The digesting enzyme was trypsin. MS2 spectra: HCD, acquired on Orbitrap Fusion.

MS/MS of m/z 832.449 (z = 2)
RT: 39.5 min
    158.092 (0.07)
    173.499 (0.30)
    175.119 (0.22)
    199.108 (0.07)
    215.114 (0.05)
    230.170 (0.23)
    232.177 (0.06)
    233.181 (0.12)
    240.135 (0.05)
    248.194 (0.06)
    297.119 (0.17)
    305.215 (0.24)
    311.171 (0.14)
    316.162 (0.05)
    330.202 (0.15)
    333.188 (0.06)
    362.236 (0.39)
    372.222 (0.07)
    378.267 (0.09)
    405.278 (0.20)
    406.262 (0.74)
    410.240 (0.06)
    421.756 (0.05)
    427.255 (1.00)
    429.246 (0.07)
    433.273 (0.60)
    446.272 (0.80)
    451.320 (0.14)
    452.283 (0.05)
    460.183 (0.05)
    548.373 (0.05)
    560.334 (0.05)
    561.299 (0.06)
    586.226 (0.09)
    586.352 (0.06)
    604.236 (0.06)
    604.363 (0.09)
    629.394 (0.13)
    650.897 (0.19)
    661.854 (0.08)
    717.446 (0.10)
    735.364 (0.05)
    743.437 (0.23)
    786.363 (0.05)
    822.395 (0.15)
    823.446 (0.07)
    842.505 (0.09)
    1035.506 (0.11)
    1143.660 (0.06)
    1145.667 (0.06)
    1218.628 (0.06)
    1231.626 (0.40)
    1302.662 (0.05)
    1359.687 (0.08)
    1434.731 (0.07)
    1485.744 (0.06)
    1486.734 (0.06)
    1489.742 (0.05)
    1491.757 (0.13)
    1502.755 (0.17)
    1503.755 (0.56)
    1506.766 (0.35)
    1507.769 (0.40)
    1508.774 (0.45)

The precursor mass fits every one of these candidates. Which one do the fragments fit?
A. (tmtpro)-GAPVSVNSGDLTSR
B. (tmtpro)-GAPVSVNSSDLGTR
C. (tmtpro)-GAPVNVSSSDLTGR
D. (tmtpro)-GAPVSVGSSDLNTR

Choose C, (tmtpro)-GAPVNVSSSDLTGR. b and y ion matches: 8 for A, 12 for B, 15 for C and 7 for D.

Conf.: 99%
What each peak is: y1 = 175.119, y3 = 333.188, y4 = 446.272, y5 = 561.299, y7 = 735.364, y8 = 822.395, y10 = 1035.506, y12 = 1231.626, y13 = 1302.662, b1 = 362.236, b2 = 433.273, b4 = 629.394, b5 = 743.437, b6 = 842.505, b10 = 1218.628, y1-NH3 = 158.092, y2-NH3 = 215.114, y3-NH3 = 316.162, y4-NH3 = 429.246, a2 = 405.278, parent-H2O^2+ = 823.446, internal PVN = 311.171, internal PVNV = 410.240, intact tag = 305.215